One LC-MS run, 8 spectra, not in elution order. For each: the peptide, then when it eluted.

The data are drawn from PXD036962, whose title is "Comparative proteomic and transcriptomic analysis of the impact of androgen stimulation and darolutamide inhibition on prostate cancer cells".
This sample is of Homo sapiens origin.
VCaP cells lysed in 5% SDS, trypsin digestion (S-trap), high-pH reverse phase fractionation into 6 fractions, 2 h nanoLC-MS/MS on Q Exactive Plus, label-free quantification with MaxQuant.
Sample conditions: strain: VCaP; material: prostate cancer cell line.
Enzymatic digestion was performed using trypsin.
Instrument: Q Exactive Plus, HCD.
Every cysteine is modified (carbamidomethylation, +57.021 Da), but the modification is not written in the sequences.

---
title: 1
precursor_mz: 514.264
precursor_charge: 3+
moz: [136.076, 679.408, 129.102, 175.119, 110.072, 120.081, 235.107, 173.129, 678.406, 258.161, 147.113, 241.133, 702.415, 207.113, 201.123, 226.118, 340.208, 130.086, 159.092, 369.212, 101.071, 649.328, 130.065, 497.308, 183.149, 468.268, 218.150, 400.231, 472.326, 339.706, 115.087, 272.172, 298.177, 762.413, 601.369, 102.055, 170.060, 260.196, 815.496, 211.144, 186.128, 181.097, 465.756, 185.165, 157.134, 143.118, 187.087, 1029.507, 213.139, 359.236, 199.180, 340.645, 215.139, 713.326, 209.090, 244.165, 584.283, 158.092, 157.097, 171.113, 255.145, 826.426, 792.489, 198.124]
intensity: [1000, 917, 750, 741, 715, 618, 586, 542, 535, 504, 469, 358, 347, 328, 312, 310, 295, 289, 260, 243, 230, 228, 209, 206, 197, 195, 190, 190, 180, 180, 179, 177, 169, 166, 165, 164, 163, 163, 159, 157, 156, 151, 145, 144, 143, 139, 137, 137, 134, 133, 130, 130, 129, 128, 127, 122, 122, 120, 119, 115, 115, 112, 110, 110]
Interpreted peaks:
a1: 101.071
E immonium: 102.055
H immonium: 110.072
y1-NH3: 158.092
y1: 175.119
a2: 198.124
b2-NH3: 209.090
b2: 226.118
y3: 359.236
y8-NH3 2+: 468.268
y4: 472.326
y5: 601.369
y11-H2O 2+: 649.328
y6: 702.415
y7: 815.496
Putative IDs: {"QPDM(ox)THLTELALR": 0.99}
Recorded at 52.1 min

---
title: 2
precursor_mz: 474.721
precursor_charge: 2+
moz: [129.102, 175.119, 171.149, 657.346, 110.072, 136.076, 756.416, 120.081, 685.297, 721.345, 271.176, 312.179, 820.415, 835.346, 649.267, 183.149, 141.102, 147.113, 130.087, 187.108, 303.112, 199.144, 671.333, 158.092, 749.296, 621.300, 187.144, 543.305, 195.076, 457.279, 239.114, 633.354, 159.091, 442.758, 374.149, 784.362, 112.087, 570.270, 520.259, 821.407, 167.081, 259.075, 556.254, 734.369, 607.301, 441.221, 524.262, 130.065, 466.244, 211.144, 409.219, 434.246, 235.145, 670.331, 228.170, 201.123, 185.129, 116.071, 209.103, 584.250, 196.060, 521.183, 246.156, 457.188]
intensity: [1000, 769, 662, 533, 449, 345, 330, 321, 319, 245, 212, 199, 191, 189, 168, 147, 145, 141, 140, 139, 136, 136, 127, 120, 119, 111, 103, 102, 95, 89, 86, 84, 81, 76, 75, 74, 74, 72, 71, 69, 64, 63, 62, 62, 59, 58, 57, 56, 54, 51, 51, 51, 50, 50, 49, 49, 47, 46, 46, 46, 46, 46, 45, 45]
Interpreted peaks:
H immonium: 110.072
R-NH3 immonium: 112.087
Y immonium: 136.076
y1-NH3: 158.092
y1: 175.119
y2: 312.179
y3: 441.221
y5: 671.333
Putative IDs: {"YNVMEHR": 0.90}
Recorded at 34.5 min

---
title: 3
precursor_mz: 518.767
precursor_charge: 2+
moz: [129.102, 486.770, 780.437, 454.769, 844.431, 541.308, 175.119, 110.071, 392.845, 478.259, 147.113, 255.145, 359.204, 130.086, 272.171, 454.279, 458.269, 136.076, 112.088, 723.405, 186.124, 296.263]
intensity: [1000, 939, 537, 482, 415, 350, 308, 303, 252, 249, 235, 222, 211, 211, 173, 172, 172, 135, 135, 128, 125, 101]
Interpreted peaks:
R-NH3 immonium: 112.088
y1: 175.119
b2: 186.124
y2-NH3: 255.145
y2: 272.171
y3: 359.204
y4: 458.269
parent-CH4SO 2+: 486.770
y5-CH4SO: 541.308
y8-CH4SO: 844.431
Putative IDs: {"KGM(ox)VM(ox)VSPR": 0.99}
Recorded at 20.0 min

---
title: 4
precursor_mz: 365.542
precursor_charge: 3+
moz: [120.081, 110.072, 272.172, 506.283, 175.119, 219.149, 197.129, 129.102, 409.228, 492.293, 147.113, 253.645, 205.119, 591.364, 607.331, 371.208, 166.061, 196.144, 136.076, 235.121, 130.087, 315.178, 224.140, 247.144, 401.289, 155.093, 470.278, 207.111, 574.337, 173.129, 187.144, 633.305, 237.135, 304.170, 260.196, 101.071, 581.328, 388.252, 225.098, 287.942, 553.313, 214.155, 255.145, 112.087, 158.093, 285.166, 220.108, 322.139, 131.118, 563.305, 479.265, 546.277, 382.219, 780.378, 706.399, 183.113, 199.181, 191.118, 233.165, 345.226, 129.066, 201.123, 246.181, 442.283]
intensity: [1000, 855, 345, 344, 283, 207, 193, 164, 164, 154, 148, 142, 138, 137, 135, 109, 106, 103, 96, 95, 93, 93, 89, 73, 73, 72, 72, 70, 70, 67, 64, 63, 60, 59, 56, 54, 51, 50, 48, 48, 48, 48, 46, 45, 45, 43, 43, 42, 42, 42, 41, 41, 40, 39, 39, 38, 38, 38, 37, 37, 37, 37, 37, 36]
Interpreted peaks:
a1: 101.071
H immonium: 110.072
R-NH3 immonium: 112.087
F immonium: 120.081
y1-NH3: 158.093
VT-CO internal: 173.129
y1: 175.119
VT-H2O internal: 183.113
VT internal: 201.123
y3 2+: 205.119
a2: 214.155
FV-CO internal: 219.149
b2-H2O: 224.140
PH internal: 235.121
FV internal: 247.144
y4 2+: 253.645
y2-NH3: 255.145
y2: 272.172
y5 2+: 304.170
b3-H2O: 371.208
y3: 409.228
b4-H2O: 470.278
y4: 506.283
y5: 607.331
y6: 706.399
Putative IDs: {"QLFVTPHPR": 0.99}
Recorded at 42.3 min

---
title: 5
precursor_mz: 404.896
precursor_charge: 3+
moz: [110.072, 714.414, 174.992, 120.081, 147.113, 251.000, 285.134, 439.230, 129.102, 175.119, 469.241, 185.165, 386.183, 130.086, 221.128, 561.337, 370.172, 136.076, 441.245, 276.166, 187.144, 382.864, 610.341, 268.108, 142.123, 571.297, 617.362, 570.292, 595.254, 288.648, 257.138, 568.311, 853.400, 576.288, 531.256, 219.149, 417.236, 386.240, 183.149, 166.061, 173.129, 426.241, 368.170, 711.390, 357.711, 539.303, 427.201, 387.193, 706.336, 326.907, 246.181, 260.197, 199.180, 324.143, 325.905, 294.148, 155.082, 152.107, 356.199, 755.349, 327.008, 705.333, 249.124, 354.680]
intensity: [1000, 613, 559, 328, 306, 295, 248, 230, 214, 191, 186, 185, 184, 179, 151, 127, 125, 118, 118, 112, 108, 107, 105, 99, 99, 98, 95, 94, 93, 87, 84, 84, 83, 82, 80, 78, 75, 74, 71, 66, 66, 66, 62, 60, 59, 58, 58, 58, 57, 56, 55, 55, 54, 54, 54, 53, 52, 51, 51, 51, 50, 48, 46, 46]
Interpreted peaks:
H immonium: 110.072
F immonium: 120.081
y1-H2O: 129.102
y1-NH3: 130.086
y1: 147.113
y3 2+: 173.129
a2: 187.144
y2: 246.181
y7 2+: 357.711
TFH-H2O internal: 368.170
PGSQ internal: 370.172
TFH internal: 386.183
y8-H2O 2+: 417.236
y8 2+: 426.241
PGSQV internal: 469.241
PGSQVV internal: 568.311
y6: 617.362
y7: 714.414
Putative IDs: {"LTFHPGSQVVK": 0.99}
Recorded at 41.4 min

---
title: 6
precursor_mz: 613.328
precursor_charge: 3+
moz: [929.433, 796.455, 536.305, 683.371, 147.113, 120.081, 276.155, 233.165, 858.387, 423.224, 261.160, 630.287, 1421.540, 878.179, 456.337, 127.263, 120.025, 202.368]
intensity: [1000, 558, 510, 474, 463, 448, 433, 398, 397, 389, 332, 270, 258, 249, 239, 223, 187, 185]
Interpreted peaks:
F immonium: 120.081
y1: 147.113
LF-CO internal: 233.165
LF internal: 261.160
y2: 276.155
y3: 423.224
y4: 536.305
b5: 630.287
y5: 683.371
y6: 796.455
b7: 858.387
b8: 929.433
Putative IDs: {"SQREELDAILFIFEK": 0.99}
Recorded at 97.1 min

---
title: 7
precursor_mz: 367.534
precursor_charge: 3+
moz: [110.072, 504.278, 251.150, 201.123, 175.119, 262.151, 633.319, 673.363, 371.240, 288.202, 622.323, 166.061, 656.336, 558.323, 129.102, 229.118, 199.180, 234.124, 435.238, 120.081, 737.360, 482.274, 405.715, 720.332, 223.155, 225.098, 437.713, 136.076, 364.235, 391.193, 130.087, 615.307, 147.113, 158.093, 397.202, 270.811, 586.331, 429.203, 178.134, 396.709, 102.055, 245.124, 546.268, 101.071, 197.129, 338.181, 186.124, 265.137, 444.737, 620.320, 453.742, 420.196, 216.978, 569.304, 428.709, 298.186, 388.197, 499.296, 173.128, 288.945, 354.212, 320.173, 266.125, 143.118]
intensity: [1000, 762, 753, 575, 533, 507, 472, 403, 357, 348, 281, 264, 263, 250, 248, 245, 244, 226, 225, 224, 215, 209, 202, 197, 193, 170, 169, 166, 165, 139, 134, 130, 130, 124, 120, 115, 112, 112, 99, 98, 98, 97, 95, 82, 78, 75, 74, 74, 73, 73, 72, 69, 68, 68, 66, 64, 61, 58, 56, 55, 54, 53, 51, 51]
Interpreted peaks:
Q immonium: 101.071
H immonium: 110.072
y1-NH3: 158.093
y1: 175.119
a2: 199.180
y2: 288.202
LHS-H2O internal: 320.173
LHS internal: 338.181
b3: 364.235
y3-CH4SO: 371.240
y7-CH4SO 2+: 405.715
y7-H2O 2+: 428.709
y7-NH3 2+: 429.203
y3: 435.238
y7 2+: 437.713
y4-CH4SO: 499.296
y4-NH3: 546.268
y5-CH4SO: 586.331
y6-CH4SO: 673.363
y6-NH3: 720.332
y6: 737.360
Putative IDs: {"LLHSSQM(ox)LR": 0.99}
Recorded at 26.2 min

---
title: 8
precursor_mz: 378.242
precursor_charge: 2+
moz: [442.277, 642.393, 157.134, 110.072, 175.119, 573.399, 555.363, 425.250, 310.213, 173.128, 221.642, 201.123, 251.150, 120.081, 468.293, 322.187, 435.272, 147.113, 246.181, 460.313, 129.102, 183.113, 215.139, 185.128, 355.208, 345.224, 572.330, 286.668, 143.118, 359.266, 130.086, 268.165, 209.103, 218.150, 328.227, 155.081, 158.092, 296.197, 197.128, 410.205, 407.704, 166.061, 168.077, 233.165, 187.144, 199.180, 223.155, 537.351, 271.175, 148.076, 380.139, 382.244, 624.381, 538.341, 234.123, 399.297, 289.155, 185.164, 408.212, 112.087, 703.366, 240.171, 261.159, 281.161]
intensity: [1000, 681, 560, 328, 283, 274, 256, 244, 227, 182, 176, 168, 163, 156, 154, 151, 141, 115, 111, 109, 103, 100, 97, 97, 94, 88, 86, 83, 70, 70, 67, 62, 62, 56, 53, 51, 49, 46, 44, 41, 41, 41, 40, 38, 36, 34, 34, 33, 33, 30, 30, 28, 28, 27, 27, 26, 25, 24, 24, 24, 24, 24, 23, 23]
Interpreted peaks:
R-NH3 immonium: 112.087
PG internal: 155.081
y1-NH3: 158.092
a2: 173.128
y1: 175.119
b2-H2O: 183.113
b2: 201.123
y4 2+: 221.642
LPG internal: 268.165
y2-NH3: 271.175
b3-H2O: 296.197
y3: 345.224
y4-NH3: 425.250
y4: 442.277
y5: 555.363
y6-H2O: 624.381
y6: 642.393
Putative IDs: {"ISLPGIR": 0.95}
Recorded at 57.8 min